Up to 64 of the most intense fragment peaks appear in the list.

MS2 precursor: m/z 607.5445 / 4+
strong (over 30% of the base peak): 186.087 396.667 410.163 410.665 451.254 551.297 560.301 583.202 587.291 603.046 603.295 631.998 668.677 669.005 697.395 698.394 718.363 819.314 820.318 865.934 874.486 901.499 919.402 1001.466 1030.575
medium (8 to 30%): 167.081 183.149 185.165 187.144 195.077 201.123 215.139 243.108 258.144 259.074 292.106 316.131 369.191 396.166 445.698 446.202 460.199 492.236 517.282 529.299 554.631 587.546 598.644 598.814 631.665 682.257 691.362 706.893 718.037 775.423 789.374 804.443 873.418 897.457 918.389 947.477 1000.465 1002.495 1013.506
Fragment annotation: 706.893: y12++, 775.423: y13++ +H, 517.282: y13+++, 560.301: y14+++ +E, 897.457: y15++ +D, 598.644: y15+++, 631.665: y16+++ +V, 718.037: y18+++ +MQ, 258.144: y2-NH3, 698.394: y12-NH3++, 1002.495: y17-NH3++, 259.074: b2-NH3, 603.046: p-H2O++++, 603.295: p-NH3++++, 631.998: y16+++ M+1
Peptide candidates:
1. QM(ox)MQVDEHARPQTTLEQLQK [likely, 75%]
2. QMM(ox)QVDEHARPQTTLEQLQK [unlikely, 15%]
Observed mass: 2426.149 Da

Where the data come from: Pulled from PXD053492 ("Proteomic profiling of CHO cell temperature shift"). Species: Cricetulus griseus. Experimental condition: strain: CHO-K1 (monoclonal antibody producing); material: cells; medium: SFM-II; treatment: 37 °C (no shift). Proteins were proteolysed with trypsin. The mass spectrometer used was Orbitrap Eclipse, with HCD as the fragmentation method.